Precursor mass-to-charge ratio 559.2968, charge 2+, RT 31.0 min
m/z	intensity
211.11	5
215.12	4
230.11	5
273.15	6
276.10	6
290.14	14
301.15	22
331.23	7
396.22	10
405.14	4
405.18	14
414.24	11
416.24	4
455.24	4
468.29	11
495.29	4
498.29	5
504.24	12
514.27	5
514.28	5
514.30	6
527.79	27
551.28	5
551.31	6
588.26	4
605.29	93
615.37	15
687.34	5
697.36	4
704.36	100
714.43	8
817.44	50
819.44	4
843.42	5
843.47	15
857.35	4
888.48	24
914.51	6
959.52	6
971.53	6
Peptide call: GTAALVTVDDR (99%)
Modifications: none | Precursor error: +1.4 ppm | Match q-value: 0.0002 | Order not fixed by the main ion series: G1-T2, D10-R11
Matched peaks: y6 704.36; y5 605.29; y7 817.44; y8 888.48; b4 301.15; y2 290.14; y3 405.18; y4 504.24; b5 414.24; b5-H2O 396.22; a4 273.15; y9 959.52; b3 230.11; y5-NH3 588.26; b6-H2O 495.29

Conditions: Species of origin: Phocaeicola dorei CL02T00C15. Digestion of the proteins employed trypsin. MS used: timsTOF Pro.